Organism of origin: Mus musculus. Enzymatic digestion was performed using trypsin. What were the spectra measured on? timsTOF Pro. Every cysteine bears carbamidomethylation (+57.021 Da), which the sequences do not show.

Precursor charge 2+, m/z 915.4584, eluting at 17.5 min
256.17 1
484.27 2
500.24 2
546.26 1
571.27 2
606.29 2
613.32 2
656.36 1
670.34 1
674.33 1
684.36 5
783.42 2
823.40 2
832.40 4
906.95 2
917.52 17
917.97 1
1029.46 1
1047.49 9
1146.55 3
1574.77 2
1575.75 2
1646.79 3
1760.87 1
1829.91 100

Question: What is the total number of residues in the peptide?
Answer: The peptide is 17 residues long.

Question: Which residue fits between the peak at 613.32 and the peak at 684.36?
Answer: The peaks are 71.04 apart, matching alanine (A) with residue mass 71.04.

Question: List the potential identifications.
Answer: ALALDEAVSQSAQFHDK - 99%

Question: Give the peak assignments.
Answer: 546.26 is y4; 674.33 is y5; 832.40 is y7; 1047.49 is y9; 1146.55 is y10; 1574.77 is y14; 823.40 is y15^2+; 256.17 is b3; 484.27 is b5; 613.32 is b6; 684.36 is b7; 783.42 is b8; 1029.46 is y9-H2O; 906.95 is parent-NH3^2+; 1829.91 is parent

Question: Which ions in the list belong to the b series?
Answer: b3, b5, b6, b7 and b8.

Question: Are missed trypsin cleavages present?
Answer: No missed sites.

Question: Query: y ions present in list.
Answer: y4, y5, y7, y9, y10, y14 and y15.

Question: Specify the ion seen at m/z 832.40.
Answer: m/z 832.40 represents y7, namely the last 7 residues (SAQFHDK), charge 1+.